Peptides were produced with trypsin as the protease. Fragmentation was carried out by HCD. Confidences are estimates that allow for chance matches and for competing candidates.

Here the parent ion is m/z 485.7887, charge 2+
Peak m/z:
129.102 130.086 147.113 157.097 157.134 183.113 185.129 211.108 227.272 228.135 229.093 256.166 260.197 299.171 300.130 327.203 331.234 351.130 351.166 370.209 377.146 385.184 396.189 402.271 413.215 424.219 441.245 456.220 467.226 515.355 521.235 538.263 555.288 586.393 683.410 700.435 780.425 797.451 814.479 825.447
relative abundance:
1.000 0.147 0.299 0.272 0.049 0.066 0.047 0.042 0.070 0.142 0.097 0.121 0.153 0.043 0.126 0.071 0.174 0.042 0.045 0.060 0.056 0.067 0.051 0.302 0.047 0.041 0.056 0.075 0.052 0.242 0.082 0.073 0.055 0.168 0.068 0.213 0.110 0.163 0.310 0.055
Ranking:
* [+43.0058]-LNNALAAIK, 90%
Modified residues: carbamylation on the N-terminus | Calculated monoisotopic mass: 969.5607 Da | Backbone bonds with an ion: 8 of 8 | Stretches of unproven order: none
Explained peaks: 129.102 a1; 814.479 y8; 402.271 y4; 147.113 y1; 157.097 b1; 515.355 y5; 700.435 y7; 331.234 y3; 586.393 y6; 797.451 y8-NH3; 260.197 y2; 130.086 y1-NH3; 300.130 internal NNA; 256.166 internal ALA; 229.093 internal NN; 456.220 b4; 327.203 internal ALAA; 683.410 y7-NH3; 385.184 b3; 370.209 internal NALA; 157.134 internal AL-CO; 413.215 internal NNAL; 185.129 internal AL; 299.171 internal NAL